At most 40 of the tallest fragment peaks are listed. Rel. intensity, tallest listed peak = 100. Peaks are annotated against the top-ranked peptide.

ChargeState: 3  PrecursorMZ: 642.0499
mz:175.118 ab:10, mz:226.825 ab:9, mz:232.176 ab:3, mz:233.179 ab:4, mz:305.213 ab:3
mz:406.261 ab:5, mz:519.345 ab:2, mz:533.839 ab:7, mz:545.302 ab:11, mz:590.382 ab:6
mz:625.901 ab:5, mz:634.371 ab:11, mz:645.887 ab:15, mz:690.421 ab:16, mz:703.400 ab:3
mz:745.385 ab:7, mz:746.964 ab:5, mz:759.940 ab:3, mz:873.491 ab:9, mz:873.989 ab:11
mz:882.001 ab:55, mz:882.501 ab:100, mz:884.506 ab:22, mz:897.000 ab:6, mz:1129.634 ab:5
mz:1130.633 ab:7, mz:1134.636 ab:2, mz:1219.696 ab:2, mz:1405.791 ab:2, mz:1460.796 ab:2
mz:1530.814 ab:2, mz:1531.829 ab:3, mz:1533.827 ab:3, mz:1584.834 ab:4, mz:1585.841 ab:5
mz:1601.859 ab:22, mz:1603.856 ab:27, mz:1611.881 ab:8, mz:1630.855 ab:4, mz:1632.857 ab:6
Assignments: [(175.118, "y_1"), (545.302, "y_4"), (745.385, "y_6"), (645.887, "y_8(2+)"), (1405.791, "y_9"), (703.400, "y_9(2+)"), (759.940, "y_10(2+)"), (406.261, "b_1"), (519.345, "b_2"), (634.371, "b_3"), (533.839, "b_4(2+)"), (590.382, "b_5(2+)"), (625.901, "b_6(2+)"), (690.421, "b_7(2+)"), (746.964, "b_8(2+)"), (305.213, "whole tag")]
Best candidate: [TMTpro]-TIDK[TMTpro]LAELQER (prob. 0.99)
Modified residues: a TMTpro tag on the N-terminus and a TMTpro tag on K4
Molecular formula: C72[13C]14H148N18[15N]4O26
Theoretical neutral mass: 1923.1286 Da
Error: -0.4 ppm
Backbone bonds with an ion: 9 of 10

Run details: The digest was prepared with trypsin. Data acquired on Orbitrap Fusion Lumos.